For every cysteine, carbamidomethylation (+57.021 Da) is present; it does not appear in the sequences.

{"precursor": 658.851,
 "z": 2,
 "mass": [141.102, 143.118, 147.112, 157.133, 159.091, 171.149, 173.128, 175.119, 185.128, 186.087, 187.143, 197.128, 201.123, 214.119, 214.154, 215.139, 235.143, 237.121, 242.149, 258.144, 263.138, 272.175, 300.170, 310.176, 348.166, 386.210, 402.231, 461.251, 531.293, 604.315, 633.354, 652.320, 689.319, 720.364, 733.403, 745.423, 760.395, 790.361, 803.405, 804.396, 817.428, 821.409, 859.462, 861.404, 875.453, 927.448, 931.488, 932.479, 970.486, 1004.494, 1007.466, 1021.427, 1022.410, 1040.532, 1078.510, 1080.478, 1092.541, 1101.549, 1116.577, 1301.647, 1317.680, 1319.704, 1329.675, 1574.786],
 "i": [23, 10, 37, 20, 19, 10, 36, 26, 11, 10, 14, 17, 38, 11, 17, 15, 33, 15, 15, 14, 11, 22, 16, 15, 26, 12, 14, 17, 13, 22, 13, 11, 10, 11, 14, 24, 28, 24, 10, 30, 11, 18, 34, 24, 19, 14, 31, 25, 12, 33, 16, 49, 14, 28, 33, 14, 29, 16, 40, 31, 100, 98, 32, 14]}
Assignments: y1 +K at 147.112 | y4 +QQQ at 531.293 | y6 +TI at 745.423 | y7 +W at 931.488 | y9 +GQ at 1116.577 | b2 +SL at 201.123 | b3 +G at 258.144 | b4 +Q at 386.210 | a2 at 173.128 | imm(W) at 159.091
Call: SLGQWTIQQQK
ID confidence: very high
Formula: C58H93N17O18
Calculated mass: 1315.6884 Da
Explained intensity: 18%
Bonds covered: 6 of 10
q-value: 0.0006
Organism: Homo sapiens
Precursor neutral mass: 1315.687 Da
Order taken from the database: S1-L2, T6-I7

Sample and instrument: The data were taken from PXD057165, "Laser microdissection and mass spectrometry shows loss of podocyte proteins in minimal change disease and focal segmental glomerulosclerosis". The specimen is from Homo sapiens. The sample: material: kidney glomeruli (laser-microdissected, FFPE biopsy); clinical group: membranous nephropathy. The protease used was trypsin. The peptides were measured on Q Exactive.